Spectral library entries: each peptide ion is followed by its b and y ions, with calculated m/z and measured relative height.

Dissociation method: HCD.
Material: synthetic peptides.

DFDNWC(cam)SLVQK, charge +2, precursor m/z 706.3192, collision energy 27
mass: 147.113; h: 0.28; ion: y1+
mass: 263.103; h: 0.44; ion: b2+
mass: 275.171; h: 0.40; ion: y2+
mass: 374.240; h: 0.36; ion: y3+
mass: 378.130; h: 0.24; ion: b3+
mass: 460.737; h: 0.06; ion: y7++
mass: 487.324; h: 0.14; ion: y4+
mass: 492.173; h: 0.17; ion: b4+
mass: 517.758; h: 0.03; ion: y8++
mass: 574.356; h: 0.43; ion: y5+
mass: 575.271; h: 0.02; ion: y9++
mass: 648.806; h: 0.01; ion: y10++
mass: 678.252; h: 0.20; ion: b5+
mass: 734.387; h: 1.00; ion: y6+
mass: 838.282; h: 0.02; ion: b6+
mass: 920.466; h: 0.47; ion: y7+
mass: 925.315; h: 0.01; ion: b7+
mass: 1034.509; h: 0.28; ion: y8+
mass: 1038.399; h: 0.03; ion: b8+
mass: 1137.467; h: 0.02; ion: b9+
mass: 1149.536; h: 0.47; ion: y9+

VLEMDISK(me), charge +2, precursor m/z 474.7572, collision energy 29
mass: 161.128; h: 0.03; ion: y1+
mass: 213.160; h: 0.26; ion: b2+
mass: 248.160; h: 0.10; ion: y2+
mass: 342.202; h: 0.02; ion: b3+
mass: 361.245; h: 0.13; ion: y3+
mass: 425.223; h: 0.03; ion: y7++
mass: 476.271; h: 0.08; ion: y4+
mass: 607.312; h: 0.27; ion: y5+
mass: 736.355; h: 1.00; ion: y6+
mass: 849.439; h: 0.31; ion: y7+

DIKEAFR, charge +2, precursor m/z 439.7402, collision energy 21
mass: 175.119; h: 0.02; ion: y1+
mass: 229.118; h: 0.09; ion: b2+
mass: 322.187; h: 0.02; ion: y2+
mass: 325.685; h: 0.66; ion: y5++
mass: 357.213; h: 0.01; ion: b3+
mass: 382.227; h: 1.00; ion: y6++
mass: 393.224; h: 0.10; ion: y3+
mass: 486.256; h: 0.04; ion: b4+
mass: 522.267; h: 0.40; ion: y4+
mass: 650.362; h: 0.40; ion: y5+

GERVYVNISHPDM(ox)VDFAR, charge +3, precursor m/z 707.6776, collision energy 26
mass: 175.119; h: 0.10; ion: y1+
mass: 343.172; h: 0.03; ion: b3+
mass: 393.224; h: 0.33; ion: y3+
mass: 409.711; h: 0.03; ion: b7++
mass: 442.241; h: 0.02; ion: b4+
mass: 466.253; h: 0.04; ion: b8++
mass: 483.721; h: 0.49; ion: y8++
mass: 508.251; h: 0.04; ion: y4+
mass: 509.769; h: 0.05; ion: b9++
mass: 552.251; h: 0.20; ion: y9++
mass: 578.299; h: 0.53; ion: b10++
mass: 595.767; h: 0.07; ion: y10++
mass: 605.304; h: 0.03; ion: b5+
mass: 607.320; h: 0.09; ion: y5+
mass: 626.825; h: 0.02; ion: b11++
mass: 652.309; h: 0.05; ion: y11++
mass: 684.339; h: 0.15; ion: b12++
mass: 704.373; h: 0.04; ion: b6+
mass: 709.330; h: 0.03; ion: y12++
mass: 754.355; h: 0.07; ion: y6+
mass: 757.856; h: 0.03; ion: b13++
mass: 758.864; h: 0.04; ion: y13++
mass: 807.391; h: 0.03; ion: b14++
mass: 818.416; h: 0.17; ion: b7+
mass: 840.396; h: 0.06; ion: y14++
mass: 864.904; h: 0.38; ion: b15++
mass: 869.382; h: 0.07; ion: y7+
mass: 889.930; h: 0.08; ion: y15++
mass: 931.500; h: 0.15; ion: b8+
mass: 938.438; h: 0.07; ion: b16++
mass: 966.435; h: 1.00; ion: y8+
mass: 973.957; h: 0.04; ion: b17++
mass: 1018.532; h: 0.54; ion: b9+
mass: 1103.494; h: 0.07; ion: y9+
mass: 1155.591; h: 0.30; ion: b10+
mass: 1190.526; h: 0.04; ion: y10+

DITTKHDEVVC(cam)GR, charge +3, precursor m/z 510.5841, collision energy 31
mass: 175.119; h: 0.03; ion: y1+
mass: 229.118; h: 0.15; ion: b2+
mass: 232.140; h: 0.02; ion: y2+
mass: 246.123; h: 0.02; ion: y4++
mass: 330.166; h: 0.03; ion: b3+
mass: 392.171; h: 0.17; ion: y3+
mass: 406.201; h: 0.05; ion: b7++
mass: 470.722; h: 0.08; ion: b8++
mass: 486.222; h: 0.26; ion: y8++
mass: 491.239; h: 0.28; ion: y4+
mass: 520.256; h: 0.03; ion: b9++
mass: 550.269; h: 0.15; ion: y9++
mass: 590.308; h: 0.16; ion: y5+
mass: 600.793; h: 0.16; ion: y10++
mass: 651.317; h: 1.00; ion: y11++
mass: 707.859; h: 0.02; ion: y12++
mass: 719.350; h: 0.12; ion: y6+
mass: 811.394; h: 0.06; ion: b7+
mass: 834.377; h: 0.17; ion: y7+
mass: 940.437; h: 0.02; ion: b8+
mass: 971.436; h: 0.18; ion: y8+
mass: 1099.531; h: 0.01; ion: y9+

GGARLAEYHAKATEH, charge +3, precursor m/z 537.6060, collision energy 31
mass: 115.050; h: 0.03; ion: b2+
mass: 156.077; h: 1.00; ion: y1+
mass: 328.672; h: 0.06; ion: y6++
mass: 386.167; h: 0.07; ion: y3+
mass: 397.201; h: 0.27; ion: y7++
mass: 457.204; h: 0.17; ion: y4+
mass: 478.241; h: 0.57; ion: b9++
mass: 478.733; h: 0.71; ion: y8++
mass: 513.759; h: 0.34; ion: b10++
mass: 577.807; h: 0.19; ion: b11++
mass: 585.299; h: 0.34; ion: y5+
mass: 613.325; h: 0.14; ion: b12++
mass: 655.352; h: 0.60; ion: b7+
mass: 656.336; h: 0.56; ion: y6+
mass: 663.849; h: 0.14; ion: b13++
mass: 728.371; h: 0.73; ion: b14++
mass: 793.395; h: 0.07; ion: y7+
mass: 818.416; h: 0.60; ion: b8+
mass: 955.474; h: 0.10; ion: b9+
mass: 1026.512; h: 0.07; ion: b10+

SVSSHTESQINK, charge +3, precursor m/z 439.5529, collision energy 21
mass: 187.108; h: 0.12; ion: b2+
mass: 478.743; h: 0.05; ion: y8++
mass: 522.259; h: 0.02; ion: y9++
mass: 565.775; h: 1.00; ion: y10++
mass: 615.310; h: 0.03; ion: y11++
mass: 819.421; h: 0.01; ion: y7+

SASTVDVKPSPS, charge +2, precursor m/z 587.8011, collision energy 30
mass: 106.050; h: 0.04; ion: y1+
mass: 159.076; h: 0.47; ion: b2+
mass: 203.103; h: 0.74; ion: y2+
mass: 246.108; h: 0.14; ion: b3+
mass: 290.135; h: 0.06; ion: y3+
mass: 347.156; h: 0.07; ion: b4+
mass: 387.187; h: 0.38; ion: y4+
mass: 414.727; h: 0.08; ion: y8++
mass: 446.225; h: 0.04; ion: b5+
mass: 465.251; h: 0.04; ion: y9++
mass: 508.767; h: 0.06; ion: y10++
mass: 515.282; h: 0.36; ion: y5+
mass: 614.351; h: 0.36; ion: y6+
mass: 660.320; h: 0.02; ion: b7+
mass: 729.378; h: 1.00; ion: y7+
mass: 828.446; h: 0.46; ion: y8+
mass: 929.494; h: 0.19; ion: y9+
mass: 972.500; h: 0.06; ion: b10+
mass: 1016.526; h: 0.24; ion: y10+

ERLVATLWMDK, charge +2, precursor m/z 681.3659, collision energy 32
mass: 147.113; h: 0.45; ion: y1+
mass: 262.140; h: 0.77; ion: y2+
mass: 286.151; h: 0.08; ion: b2+
mass: 335.698; h: 0.01; ion: b6++
mass: 393.180; h: 0.48; ion: y3+
mass: 399.235; h: 0.02; ion: b3+
mass: 485.279; h: 0.06; ion: b8++
mass: 498.303; h: 0.07; ion: b4+
mass: 569.341; h: 0.08; ion: b5+
mass: 579.260; h: 0.29; ion: y4+
mass: 616.845; h: 0.27; ion: y10++
mass: 670.388; h: 0.24; ion: b6+
mass: 692.344; h: 0.08; ion: y5+
mass: 783.472; h: 1.00; ion: b7+
mass: 793.391; h: 0.08; ion: y6+
mass: 864.428; h: 0.11; ion: y7+
mass: 963.497; h: 0.05; ion: y8+
mass: 969.552; h: 0.71; ion: b8+
mass: 1076.581; h: 0.08; ion: y9+
mass: 1100.592; h: 0.33; ion: b9+
mass: 1215.619; h: 0.45; ion: b10+

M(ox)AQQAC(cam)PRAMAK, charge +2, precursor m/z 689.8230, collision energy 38
mass: 147.113; h: 0.35; ion: y1+
mass: 218.150; h: 0.07; ion: y2+
mass: 219.080; h: 0.26; ion: b2+
mass: 347.138; h: 0.32; ion: b3+
mass: 546.234; h: 0.10; ion: b5+
mass: 580.787; h: 0.15; ion: y10++
mass: 673.381; h: 0.54; ion: y6+
mass: 833.412; h: 0.60; ion: y7+
mass: 904.449; h: 1.00; ion: y8+
mass: 1032.508; h: 0.70; ion: y9+
mass: 1160.566; h: 0.32; ion: y10+
mass: 1231.603; h: 0.19; ion: y11+

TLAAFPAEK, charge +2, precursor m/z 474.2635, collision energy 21
mass: 215.139; h: 0.50; ion: b2+
mass: 286.176; h: 0.10; ion: b3+
mass: 357.213; h: 0.04; ion: b4+
mass: 367.198; h: 0.02; ion: y7++
mass: 423.740; h: 0.03; ion: y8++
mass: 444.245; h: 0.07; ion: y4+
mass: 591.314; h: 0.10; ion: y5+
mass: 662.351; h: 0.18; ion: y6+
mass: 733.388; h: 1.00; ion: y7+
mass: 846.472; h: 0.01; ion: y8+

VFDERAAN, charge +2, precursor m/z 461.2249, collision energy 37
mass: 133.061; h: 0.21; ion: y1+
mass: 247.144; h: 0.06; ion: b2+
mass: 431.236; h: 0.10; ion: y4+
mass: 560.279; h: 0.77; ion: y5+
mass: 675.306; h: 1.00; ion: y6+
mass: 822.374; h: 0.58; ion: y7+

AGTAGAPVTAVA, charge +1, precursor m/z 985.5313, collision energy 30
mass: 189.123; h: 0.08; ion: y2+
mass: 301.151; h: 0.09; ion: b4+
mass: 358.172; h: 0.18; ion: b5+
mass: 361.208; h: 0.10; ion: y4+
mass: 429.209; h: 0.34; ion: b6+
mass: 526.262; h: 0.10; ion: b7+
mass: 557.329; h: 1.00; ion: y6+
mass: 625.330; h: 0.15; ion: b8+
mass: 726.378; h: 0.16; ion: b9+
mass: 797.415; h: 0.18; ion: b10+